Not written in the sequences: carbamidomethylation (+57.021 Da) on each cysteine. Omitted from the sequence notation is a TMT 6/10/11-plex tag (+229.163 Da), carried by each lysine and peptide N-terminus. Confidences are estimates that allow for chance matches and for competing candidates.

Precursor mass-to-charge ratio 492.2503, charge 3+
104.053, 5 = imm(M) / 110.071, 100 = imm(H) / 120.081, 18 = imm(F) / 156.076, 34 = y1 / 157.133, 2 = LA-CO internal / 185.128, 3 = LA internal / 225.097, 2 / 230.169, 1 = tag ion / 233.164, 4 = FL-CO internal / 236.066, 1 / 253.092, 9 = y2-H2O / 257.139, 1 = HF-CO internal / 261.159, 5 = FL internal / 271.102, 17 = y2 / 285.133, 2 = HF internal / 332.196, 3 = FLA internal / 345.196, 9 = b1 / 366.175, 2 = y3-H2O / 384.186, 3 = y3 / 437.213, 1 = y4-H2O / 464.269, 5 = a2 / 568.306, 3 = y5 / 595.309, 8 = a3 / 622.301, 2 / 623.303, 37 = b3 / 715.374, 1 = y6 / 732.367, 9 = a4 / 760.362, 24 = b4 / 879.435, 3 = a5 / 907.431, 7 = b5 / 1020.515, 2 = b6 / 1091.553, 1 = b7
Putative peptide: DFMHFLAIDH
Certainty: firm, 99%
Elemental formula: C66[13C]4H100N15[15N]O17S
Calculated mass: 1473.7278 Da
Share of listed intensity explained: 99%
Bonds covered: 8 of 9
From protein: 2-hydroxyacyl-CoA lyase 2 (NEMVEDRAFT_v1g168076, A7S9N4)
Residues: 441-450
Order not shown by the fragments: F2-M3

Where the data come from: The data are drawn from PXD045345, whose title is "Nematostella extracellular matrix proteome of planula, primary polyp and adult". The sample was prepared from Nematostella vectensis. Sample details: material: decellularized mesoglea (extracellular matrix). Proteolysis was carried out with trypsin. The data come from Q Exactive.